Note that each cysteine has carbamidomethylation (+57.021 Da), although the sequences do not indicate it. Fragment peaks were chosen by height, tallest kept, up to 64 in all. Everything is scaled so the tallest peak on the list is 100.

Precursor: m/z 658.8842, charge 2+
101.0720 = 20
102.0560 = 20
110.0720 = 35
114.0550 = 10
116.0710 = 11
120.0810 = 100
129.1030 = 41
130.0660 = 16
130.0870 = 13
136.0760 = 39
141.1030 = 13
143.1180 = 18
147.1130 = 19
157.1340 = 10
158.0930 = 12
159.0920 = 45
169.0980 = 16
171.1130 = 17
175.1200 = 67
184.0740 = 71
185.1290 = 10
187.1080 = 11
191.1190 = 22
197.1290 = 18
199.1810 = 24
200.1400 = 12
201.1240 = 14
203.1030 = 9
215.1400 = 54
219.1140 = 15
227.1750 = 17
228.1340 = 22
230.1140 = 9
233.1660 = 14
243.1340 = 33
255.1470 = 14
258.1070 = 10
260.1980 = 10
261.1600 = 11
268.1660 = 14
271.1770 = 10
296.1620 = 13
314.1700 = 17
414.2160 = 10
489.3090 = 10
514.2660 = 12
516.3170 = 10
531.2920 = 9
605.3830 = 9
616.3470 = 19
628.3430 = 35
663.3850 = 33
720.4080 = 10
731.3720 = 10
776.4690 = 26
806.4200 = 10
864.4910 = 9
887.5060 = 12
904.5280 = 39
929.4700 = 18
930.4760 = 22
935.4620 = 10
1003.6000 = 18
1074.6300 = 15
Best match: ELAVQIFEVLR
Chance of being right: 0.99
Competing matches: n/a
Monoisotopic mass: 1315.7500 Da
Share of listed intensity explained: 38%
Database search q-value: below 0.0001
From protein: ATP-dependent RNA helicase dbp-4 (dbp-4, Q7RZ35)
Protein positions: 140-150
Order not fixed by the main ion series: E1-L2, E8-L10
Identified fragments:
m/z 175.1200: y1
m/z 516.3170: y4
m/z 663.3850: y5
m/z 776.4690: y6
m/z 904.5280: y7
m/z 1003.6000: y8
m/z 1074.6300: y9
m/z 243.1340: b2
m/z 314.1700: b3
m/z 158.0930: y1-NH3
m/z 271.1770: y2-NH3
m/z 887.5060: y7-NH3
m/z 296.1620: b3-H2O
m/z 102.0560: a1
m/z 215.1400: a2
m/z 101.0720: Imm-Q
m/z 120.0810: Imm-F

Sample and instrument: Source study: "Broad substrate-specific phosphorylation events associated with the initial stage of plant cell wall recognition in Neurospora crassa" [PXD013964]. The sample was taken from Neurospora crassa. Experimental condition: strain: FGSC 2489; genotype: wild type; medium: Vogel's salts, pre-grown on 2% sucrose; treatment: D-xylose; dose: 2 mM; time: 2 minute. Protein digestion was performed with trypsin. MS instrument: Q Exactive.